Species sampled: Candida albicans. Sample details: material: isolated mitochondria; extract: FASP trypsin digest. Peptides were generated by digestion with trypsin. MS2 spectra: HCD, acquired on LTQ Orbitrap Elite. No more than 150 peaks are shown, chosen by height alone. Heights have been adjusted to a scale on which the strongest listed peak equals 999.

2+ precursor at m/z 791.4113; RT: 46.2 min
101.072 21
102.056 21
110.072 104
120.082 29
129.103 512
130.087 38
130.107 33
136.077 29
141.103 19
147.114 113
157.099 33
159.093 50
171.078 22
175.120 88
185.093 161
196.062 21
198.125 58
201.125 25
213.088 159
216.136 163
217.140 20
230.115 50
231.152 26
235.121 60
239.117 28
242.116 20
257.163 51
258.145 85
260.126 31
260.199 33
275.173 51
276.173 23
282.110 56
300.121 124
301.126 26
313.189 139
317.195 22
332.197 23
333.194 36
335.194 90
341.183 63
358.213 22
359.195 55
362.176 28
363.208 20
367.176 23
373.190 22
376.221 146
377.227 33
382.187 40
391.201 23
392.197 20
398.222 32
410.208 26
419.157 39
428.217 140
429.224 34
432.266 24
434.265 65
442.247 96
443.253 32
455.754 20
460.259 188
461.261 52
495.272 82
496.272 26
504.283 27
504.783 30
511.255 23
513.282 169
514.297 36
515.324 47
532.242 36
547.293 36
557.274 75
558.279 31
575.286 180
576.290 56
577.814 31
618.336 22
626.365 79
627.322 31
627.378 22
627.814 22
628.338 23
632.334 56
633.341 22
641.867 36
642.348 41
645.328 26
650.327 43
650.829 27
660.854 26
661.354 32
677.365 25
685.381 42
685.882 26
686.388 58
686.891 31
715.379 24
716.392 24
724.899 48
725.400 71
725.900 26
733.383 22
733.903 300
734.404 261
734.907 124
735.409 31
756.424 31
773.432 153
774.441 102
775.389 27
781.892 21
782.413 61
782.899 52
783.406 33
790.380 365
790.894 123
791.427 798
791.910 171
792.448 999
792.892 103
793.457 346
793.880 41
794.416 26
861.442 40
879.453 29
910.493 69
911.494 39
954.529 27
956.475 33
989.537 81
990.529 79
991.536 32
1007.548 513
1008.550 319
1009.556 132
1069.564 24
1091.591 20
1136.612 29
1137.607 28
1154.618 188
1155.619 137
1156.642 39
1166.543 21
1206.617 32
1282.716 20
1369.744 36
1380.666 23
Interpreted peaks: 147.114 = y1, 275.173 = y2, 376.221 = y3, 513.282 = y4, 626.365 = y5, 773.432 = y6, 910.493 = y7, 455.754 = y7^2+, 1007.548 = y8, 504.283 = y8^2+, 1154.618 = y9, 577.814 = y9^2+, 1282.716 = y10, 1369.744 = y11, 685.381 = y11^2+, 733.903 = y12^2+, 213.088 = b2, 300.121 = b3, 428.217 = b4, 575.286 = b5, 956.475 = b8, 1206.617 = b10, 129.103 = y1-18, 130.087 = y1-17, 257.163 = y2-18, 258.145 = y2-17, 358.213 = y3-18, 359.195 = y3-17, 495.272 = y4-18, 989.537 = y8-18, 1136.612 = y9-18, 724.899 = y12-18^2+, 282.110 = b3-18, 410.208 = b4-18, 557.274 = b5-18, 645.328 = b11-18^2+, 185.093 = a2, 547.293 = a5, 782.413 = precursor-18^2+, 782.899 = precursor-17^2+, 198.125 = internal SK-18, 216.136 = internal SK, 230.115 = internal TQ, 235.121 = internal PH, 239.117 = internal HT, 276.173 = internal KF, 313.189 = internal PSK, 367.176 = internal HTQ, 382.187 = internal FPH, 398.222 = internal HFI, 460.259 = internal PSKF, 632.334 = internal PHFIH, 733.383 = internal PHFIHT, 101.072 = imm. Q, 110.072 = imm. H, 120.082 = imm. F, 130.107 = y1-18 isotope, 217.140 = internal SK isotope, 301.126 = b3 isotope, 377.227 = y3 isotope, 429.224 = b4 isotope, 461.261 = internal PSKF isotope, 496.272 = y4-18 isotope, 504.783 = y8^2+ isotope, 558.279 = b5-18 isotope, 576.290 = b5 isotope, 633.341 = internal PHFIH isotope, 685.882 = y11^2+ isotope, 725.400 = y12-18^2+ isotope, 725.900 = y12-18^2+ 2nd isotope, 734.404 = y12^2+ isotope, 734.907 = y12^2+ 2nd isotope, 735.409 = y12^2+ 3rd isotope, 774.441 = y6 isotope, 783.406 = precursor-17^2+ isotope, 911.494 = y7 isotope, 1008.550 = y8 isotope, 1009.556 = y8 2nd isotope, 1137.607 = y9-18 isotope, 1155.619 = y9 isotope
Best match: DPSKFPHFIHTQK
Confidence: 90%
Mods: none
Formula: C74H108N20O19
Monoisotopic mass: 1580.8100 Da
Error: -1.2 ppm
Intensity explained: 58%
Source protein: Peroxisomal catalase (CAT1, O13289)
Location: 135-147
Species: Candida albicans
Neutral mass: 1580.808 Da
Residues the ladder does not order: none